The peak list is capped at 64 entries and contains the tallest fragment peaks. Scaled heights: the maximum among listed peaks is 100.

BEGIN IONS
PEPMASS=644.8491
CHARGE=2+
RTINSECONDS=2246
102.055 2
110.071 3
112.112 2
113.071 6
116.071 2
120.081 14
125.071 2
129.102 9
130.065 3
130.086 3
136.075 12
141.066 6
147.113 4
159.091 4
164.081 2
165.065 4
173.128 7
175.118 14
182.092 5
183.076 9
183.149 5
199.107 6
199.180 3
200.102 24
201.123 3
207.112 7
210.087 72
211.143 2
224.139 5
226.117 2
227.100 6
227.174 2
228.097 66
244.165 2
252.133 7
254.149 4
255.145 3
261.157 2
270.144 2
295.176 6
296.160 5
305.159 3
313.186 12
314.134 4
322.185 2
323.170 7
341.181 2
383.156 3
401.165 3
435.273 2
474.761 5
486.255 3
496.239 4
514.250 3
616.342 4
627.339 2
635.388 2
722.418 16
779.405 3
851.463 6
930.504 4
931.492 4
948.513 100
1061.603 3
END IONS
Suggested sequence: (+26.02)-NSIPESSILFR
Est. probability: 85%
Modifications: an acetaldehyde adduct on the N-terminus | Theoretical neutral mass: 1287.6823 Da | Error: +1.0 ppm | Intensity explained: 74% | From protein: Cell division control protein 24 (CDC24, P11433) | Location: 755-765 | Protein's organism: Saccharomyces cerevisiae | Precursor neutral mass: 1287.684 Da
Peak assignments:
imm(E): 102.055
a(1): 113.071
imm(F): 120.081
b(1): 141.066
int. SI-CO: 173.128
y(1): 175.118
int. IP-CO: 183.149
int. IL-CO: 199.180
a(2): 200.102
int. SI: 201.123
b(2)-H2O: 210.087
int. IP: 211.143
int. IL: 227.174
b(2): 228.097
y(2)-NH3: 305.159
a(3): 313.186
int. PES: 314.134
y(2): 322.185
b(3)-H2O: 323.170
b(3): 341.181
int. PESS: 401.165
y(3): 435.273
y(8) 2+: 474.761
int. PESSI: 514.250
y(5): 635.388
y(6): 722.418
y(7): 851.463
y(8)-H2O: 930.504
y(8)-NH3: 931.492
y(8): 948.513
y(9): 1061.603

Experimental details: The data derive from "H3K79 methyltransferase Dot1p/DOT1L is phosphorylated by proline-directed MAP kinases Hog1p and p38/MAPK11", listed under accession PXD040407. Origin (species): Saccharomyces cerevisiae. The study maps sites on the H3K79 methyltransferase Dot1p that are phosphorylated by the MAP kinase Hog1p, using in vitro kinase assays with dead-kinase controls (Hog1p-K52R, Hog1p-D144A) to rule out co-purified kinases. This entry holds one run: Dot1p purified from a yeast hog1 slt2 double-knockout strain. Peptides analysed by nano-LC-MS/MS with HCD on an Orbitrap (Q Exactive). Experimental condition: material: purified Dot1p protein (gel band). The proteins were cleaved with trypsin. Instrument for these spectra: Q Exactive HF.